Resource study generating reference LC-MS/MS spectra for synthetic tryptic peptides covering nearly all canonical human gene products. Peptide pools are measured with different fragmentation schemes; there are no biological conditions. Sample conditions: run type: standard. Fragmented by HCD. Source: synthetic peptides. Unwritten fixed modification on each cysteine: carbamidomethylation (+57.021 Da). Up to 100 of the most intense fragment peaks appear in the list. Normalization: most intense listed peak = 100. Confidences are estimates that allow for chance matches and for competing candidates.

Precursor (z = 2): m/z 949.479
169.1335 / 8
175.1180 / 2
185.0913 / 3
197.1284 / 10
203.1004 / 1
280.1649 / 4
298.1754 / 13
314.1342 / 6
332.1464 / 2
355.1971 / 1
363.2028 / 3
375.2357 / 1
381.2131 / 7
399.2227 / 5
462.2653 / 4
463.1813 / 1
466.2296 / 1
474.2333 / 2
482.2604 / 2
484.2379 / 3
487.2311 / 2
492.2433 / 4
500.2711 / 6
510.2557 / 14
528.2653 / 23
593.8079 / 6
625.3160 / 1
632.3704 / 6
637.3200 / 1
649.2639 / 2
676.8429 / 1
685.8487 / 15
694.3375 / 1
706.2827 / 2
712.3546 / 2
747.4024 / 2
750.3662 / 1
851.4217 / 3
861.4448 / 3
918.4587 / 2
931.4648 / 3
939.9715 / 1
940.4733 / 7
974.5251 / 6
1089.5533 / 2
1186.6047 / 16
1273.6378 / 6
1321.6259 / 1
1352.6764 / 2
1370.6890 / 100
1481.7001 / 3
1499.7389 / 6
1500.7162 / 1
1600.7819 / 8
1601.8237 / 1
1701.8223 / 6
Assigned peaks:
y1: 175.1180
y3: 375.2357
y4: 462.2653
y6: 632.3704
y7: 747.4024
y8: 861.4448
y9: 974.5251
y10: 1089.5533
y11: 1186.6047
y11(2+): 593.8079
y12: 1273.6378
y12(2+): 637.3200
y13: 1370.6890
y13(2+): 685.8487
y14: 1499.7389
y14(2+): 750.3662
y15: 1600.7819
y16: 1701.8223
y16(2+): 851.4217
b2: 197.1284
b3: 298.1754
b4: 399.2227
b5: 528.2653
b6: 625.3160
b7: 712.3546
y13-H2O: 1352.6764
y13-H2O(2+): 676.8429
y14-H2O: 1481.7001
b3-H2O: 280.1649
b4-H2O: 381.2131
b5-H2O: 510.2557
b7-H2O: 694.3375
a2: 169.1335
a5: 500.2711
parent-H2O(2+): 940.4733
internal PS: 185.0913
internal TT: 203.1004
internal EPS: 314.1342
internal TTE: 332.1464
Putative peptide: PVTTEPSPDLNDAVSSLR
Chance of being right: 99%
Elemental formula: C80H132N22O31
Monoisotopic mass: 1896.9429 Da
Share of listed intensity explained: 91%
Bond coverage: 14 of 17
Order not fixed by the main ion series: P1-V2, A13-V14, S16-L17